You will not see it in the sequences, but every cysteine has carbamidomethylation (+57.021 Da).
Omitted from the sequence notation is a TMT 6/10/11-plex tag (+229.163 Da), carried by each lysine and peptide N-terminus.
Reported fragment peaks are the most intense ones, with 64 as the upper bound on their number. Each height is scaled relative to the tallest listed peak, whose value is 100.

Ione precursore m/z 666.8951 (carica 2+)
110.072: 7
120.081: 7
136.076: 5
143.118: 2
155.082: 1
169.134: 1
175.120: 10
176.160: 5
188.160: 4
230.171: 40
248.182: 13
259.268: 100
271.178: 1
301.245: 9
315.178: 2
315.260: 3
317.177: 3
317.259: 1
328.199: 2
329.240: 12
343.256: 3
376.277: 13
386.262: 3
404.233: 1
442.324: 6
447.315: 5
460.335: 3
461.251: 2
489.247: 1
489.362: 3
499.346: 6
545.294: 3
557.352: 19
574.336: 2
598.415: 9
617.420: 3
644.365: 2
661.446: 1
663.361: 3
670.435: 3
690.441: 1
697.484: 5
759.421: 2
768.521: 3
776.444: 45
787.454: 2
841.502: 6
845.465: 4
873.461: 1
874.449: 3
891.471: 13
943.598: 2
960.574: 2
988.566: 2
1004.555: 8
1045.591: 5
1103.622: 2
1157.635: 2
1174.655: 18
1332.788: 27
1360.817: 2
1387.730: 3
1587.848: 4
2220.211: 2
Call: VLN(+0.98)LGGGFGIR
Confidence in the match: confident, 99%
Molecular formula: C58[13C]4H102N15[15N]O16; Precursor mass error: -0.6 ppm; Share of listed intensity explained: 46%; Backbone bonds with an ion: 8 of 10; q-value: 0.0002; Source protein: Diaminopimelate decarboxylase (lysA, P23630); Protein positions: 242-252; Order not shown by the fragments: none
Ions assigned:
175.120 → y1
663.361 → y7
776.444 → y8
891.471 → y9
1004.555 → y10
329.240 → b1
442.324 → b2
557.352 → b3
670.435 → b4
841.502 → b7
988.566 → b8
1045.591 → b9
271.178 → y2-NH3
328.199 → y3-NH3
759.421 → y8-NH3
874.449 → y9-NH3
301.245 → a1
960.574 → a8
1332.788 → parent
120.081 → Imm-F
230.171 → cleaved tag

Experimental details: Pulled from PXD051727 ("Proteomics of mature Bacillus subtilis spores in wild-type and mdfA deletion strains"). Sample: Bacillus subtilis PY79. Conditions of this sample: strain: PY79; material: mature spores; extract: high pH reversed-phase peptide fraction; fraction: 6. The digest was prepared with trypsin. The spectra were recorded on Orbitrap Fusion.